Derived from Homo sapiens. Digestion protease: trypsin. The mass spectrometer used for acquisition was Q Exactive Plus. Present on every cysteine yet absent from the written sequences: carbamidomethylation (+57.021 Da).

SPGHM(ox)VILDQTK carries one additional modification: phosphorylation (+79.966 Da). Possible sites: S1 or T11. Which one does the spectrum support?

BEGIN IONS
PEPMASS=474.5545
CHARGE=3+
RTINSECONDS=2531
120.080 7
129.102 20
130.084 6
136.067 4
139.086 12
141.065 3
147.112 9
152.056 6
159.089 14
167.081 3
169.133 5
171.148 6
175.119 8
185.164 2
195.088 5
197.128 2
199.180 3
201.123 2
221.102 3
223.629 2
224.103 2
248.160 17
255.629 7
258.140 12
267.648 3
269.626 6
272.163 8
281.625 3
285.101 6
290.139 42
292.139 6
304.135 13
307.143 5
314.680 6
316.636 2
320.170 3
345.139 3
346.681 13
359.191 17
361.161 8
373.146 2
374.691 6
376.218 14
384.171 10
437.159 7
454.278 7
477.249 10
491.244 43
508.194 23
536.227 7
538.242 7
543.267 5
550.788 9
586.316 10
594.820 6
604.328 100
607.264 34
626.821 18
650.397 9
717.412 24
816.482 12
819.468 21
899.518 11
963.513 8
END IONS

Evidence: y4 at 491.244, y5 at 604.328 and y6 at 717.412. Fits S1. Does not fit T11. S1 is the modified position, so the peptide reads S(ph)PGHM(ox)VILDQTK.

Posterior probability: 0.99
Annotation:
ion	m/z
y5	604.328
y4	491.244
b6-H3PO4	607.264
y6	717.412
b5-H3PO4	508.194
y1-H2O	129.102
y3-NH3	359.191
y2	248.160
y3	376.218
b6-H3PO4²⁺	304.135
y7	816.482
y8-CH4SO	899.518
internal HM(ox)V	384.171
y5-H2O	586.316
y1	147.112
y9²⁺	550.788
b4-H3PO4	361.161
y8	963.513
internal PGHM(ox)V	538.242
y1-NH3	130.084
internal HM(ox)	285.101
internal PGH	292.139
internal GH	195.088
internal DQT	345.139
b2-H3PO4	167.081
b3-H3PO4	224.103